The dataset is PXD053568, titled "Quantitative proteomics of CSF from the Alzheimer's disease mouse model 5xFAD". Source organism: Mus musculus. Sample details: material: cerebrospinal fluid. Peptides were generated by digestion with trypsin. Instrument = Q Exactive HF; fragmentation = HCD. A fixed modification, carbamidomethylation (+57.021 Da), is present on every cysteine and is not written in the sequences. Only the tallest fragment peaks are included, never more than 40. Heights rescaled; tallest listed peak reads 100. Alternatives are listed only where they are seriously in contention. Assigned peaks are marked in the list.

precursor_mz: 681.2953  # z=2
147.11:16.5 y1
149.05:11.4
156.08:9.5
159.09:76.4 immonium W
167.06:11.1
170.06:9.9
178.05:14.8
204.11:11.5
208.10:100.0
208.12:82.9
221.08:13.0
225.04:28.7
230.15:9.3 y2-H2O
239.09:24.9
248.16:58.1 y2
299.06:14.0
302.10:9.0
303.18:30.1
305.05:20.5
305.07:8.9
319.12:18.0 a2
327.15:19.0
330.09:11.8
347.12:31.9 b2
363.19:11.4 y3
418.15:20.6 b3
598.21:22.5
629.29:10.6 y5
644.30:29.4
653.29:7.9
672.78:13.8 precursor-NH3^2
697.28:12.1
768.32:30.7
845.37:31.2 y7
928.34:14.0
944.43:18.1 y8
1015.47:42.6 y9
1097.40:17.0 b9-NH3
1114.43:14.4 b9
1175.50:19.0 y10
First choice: WCAVSEHEN(+0.98)TK (0.99)
Formula: C57H84N16O21S
Bonds covered: 8 of 10
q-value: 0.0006
Observed mass: 1360.576 Da
Order not shown by the fragments: S5-E6, H7-E8